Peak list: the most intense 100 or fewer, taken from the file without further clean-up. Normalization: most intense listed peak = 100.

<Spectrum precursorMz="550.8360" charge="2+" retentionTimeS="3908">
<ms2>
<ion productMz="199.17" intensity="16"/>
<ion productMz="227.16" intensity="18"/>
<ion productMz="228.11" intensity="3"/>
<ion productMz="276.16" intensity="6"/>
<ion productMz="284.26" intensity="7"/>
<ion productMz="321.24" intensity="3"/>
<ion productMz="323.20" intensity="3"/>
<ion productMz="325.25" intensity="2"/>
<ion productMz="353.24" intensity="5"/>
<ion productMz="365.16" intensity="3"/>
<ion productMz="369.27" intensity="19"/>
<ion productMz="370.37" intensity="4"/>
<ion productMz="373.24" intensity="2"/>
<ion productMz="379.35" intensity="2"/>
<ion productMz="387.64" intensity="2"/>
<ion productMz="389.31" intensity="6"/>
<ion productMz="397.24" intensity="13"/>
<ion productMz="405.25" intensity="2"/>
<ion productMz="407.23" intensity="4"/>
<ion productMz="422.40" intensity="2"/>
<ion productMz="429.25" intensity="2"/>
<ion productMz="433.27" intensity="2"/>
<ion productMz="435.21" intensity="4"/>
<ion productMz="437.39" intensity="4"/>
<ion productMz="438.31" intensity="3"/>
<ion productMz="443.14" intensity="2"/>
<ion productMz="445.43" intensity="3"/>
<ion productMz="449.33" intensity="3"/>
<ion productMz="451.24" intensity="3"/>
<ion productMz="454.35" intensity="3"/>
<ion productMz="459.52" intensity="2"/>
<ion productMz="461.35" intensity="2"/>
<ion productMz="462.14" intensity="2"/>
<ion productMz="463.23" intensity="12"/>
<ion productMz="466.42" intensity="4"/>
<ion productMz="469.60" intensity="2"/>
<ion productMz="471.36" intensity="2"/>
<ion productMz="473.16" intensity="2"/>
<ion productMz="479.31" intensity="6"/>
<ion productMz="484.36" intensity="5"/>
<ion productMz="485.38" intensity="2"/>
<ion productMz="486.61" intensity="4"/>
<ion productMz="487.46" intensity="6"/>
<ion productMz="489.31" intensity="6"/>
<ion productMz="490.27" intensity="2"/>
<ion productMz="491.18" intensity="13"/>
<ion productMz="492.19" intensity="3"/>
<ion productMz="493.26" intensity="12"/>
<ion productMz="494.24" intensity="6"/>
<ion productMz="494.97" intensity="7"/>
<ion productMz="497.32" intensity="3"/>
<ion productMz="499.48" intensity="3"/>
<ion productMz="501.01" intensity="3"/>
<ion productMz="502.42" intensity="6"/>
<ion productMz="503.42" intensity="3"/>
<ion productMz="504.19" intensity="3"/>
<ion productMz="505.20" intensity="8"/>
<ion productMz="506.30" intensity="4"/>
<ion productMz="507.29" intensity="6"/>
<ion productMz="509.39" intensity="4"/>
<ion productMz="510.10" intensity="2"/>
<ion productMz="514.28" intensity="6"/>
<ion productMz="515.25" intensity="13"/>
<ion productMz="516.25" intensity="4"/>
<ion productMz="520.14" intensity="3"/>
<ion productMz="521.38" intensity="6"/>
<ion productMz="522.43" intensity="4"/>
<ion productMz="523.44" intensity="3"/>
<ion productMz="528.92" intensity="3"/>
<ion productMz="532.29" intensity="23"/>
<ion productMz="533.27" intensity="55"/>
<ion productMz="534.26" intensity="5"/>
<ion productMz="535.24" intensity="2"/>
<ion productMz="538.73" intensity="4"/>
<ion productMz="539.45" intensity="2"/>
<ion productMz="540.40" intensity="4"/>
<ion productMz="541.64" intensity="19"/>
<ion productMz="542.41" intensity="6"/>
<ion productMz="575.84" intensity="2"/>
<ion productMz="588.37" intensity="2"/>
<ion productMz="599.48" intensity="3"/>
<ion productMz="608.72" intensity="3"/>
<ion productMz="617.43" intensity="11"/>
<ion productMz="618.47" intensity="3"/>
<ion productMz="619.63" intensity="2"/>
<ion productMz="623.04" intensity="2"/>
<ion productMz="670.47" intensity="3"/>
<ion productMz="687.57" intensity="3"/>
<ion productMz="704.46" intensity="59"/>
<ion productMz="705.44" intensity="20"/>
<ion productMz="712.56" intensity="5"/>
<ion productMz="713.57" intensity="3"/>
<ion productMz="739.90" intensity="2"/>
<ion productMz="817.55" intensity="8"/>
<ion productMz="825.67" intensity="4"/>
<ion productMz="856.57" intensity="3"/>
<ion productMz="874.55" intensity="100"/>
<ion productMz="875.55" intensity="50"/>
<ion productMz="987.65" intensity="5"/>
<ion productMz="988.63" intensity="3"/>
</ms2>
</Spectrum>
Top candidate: ILGLSDLITR 99%
Modifications: none
Error: -2.4 ppm
Backbone bonds with an ion: 8 of 9
Precursor neutral mass: 1099.657 Da
Marked peaks: 276.16 y(2); 389.31 y(3); 502.42 y(4); 617.43 y(5); 704.46 y(6); 817.55 y(7); 874.55 y(8); 987.65 y(9); 227.16 b(2); 284.26 b(3); 397.24 b(4); 712.56 b(7); 856.57 y(8)-H2O; 379.35 b(4)-H2O; 466.42 b(5)-H2O; 199.17 a(2); 369.27 a(4); 541.64 precursor-H2O 2+; 618.47 y(5) 13C; 705.44 y(6) 13C; 713.57 b(7) 13C; 875.55 y(8) 13C; 988.63 y(9) 13C

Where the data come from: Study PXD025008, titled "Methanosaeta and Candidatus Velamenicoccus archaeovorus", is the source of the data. Recorded for this sample: run type: fraction series; organism: Methanosaeta and Candidatus Velamenicoccus archaeovorus (enrichment culture); material: cells; medium: methanogenic medium with limonene as carbon source; fraction: gel slice 02. Enzymatic digestion was performed using trypsin. The instrument was LTQ Orbitrap Velos, and the fragmentation method was CID. Expect fragment mass errors of up to 0.5 m/z.